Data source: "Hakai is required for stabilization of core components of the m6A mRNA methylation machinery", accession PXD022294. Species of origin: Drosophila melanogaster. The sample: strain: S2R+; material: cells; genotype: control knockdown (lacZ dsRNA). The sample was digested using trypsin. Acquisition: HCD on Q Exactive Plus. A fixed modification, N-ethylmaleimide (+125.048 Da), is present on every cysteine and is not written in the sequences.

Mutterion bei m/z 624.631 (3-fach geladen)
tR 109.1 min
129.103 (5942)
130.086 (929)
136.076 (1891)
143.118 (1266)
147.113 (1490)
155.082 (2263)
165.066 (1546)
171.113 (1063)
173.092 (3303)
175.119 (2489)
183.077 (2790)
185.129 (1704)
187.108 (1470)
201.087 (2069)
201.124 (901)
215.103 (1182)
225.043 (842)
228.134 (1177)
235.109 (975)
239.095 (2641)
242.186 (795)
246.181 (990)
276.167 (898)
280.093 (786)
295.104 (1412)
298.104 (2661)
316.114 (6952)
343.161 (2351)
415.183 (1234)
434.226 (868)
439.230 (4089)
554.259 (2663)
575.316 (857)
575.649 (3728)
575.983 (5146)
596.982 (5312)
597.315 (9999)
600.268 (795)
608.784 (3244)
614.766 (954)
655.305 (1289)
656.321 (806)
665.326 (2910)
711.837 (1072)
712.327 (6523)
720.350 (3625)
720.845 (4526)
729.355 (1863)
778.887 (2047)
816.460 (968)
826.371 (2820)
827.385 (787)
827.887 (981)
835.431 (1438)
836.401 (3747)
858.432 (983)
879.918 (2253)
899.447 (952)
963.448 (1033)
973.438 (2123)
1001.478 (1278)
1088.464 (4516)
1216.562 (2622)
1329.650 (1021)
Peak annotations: 175.119 [y1 +R], 276.167 [y2 +T], 439.230 [y3 +Y], 554.259 [y4 +D], 655.305 [y5 +T], 712.327 [y6 +G], 826.371 [y7 +N], 973.438 [y8 +F], 1088.464 [y9 +D], 1216.562 [y10 +K], 608.784 [y10 2+], 1329.650 [y11 +I], 665.326 [y11 2+], 729.355 [y12 2+ +Q], 778.887 [y13 2+ +V], 836.401 [y14 2+ +D], 879.918 [y15 2+ +S], 201.087 [b2 +[+42.0106]-AS], 316.114 [b3 +D], 415.183 [b4 +V], 656.321 [b6 +QI], 899.447 [b8 +KD], 600.268 [y10-NH3 2+], 720.350 [y12-H2O 2+], 720.845 [y12-NH3 2+], 827.887 [y14-NH3 2+], 183.077 [b2-H2O], 298.104 [b3-H2O], 173.092 [a2], 187.108 [int. DV-CO], 215.103 [int. DV], 228.134 [int. VQ], 242.186 [int. IK], 343.161 [int. DVQ], 136.076 [Y immonium]
Best hit: [+42.0106]-ASDVQIKDFNGTDYTR
Match confidence: 80%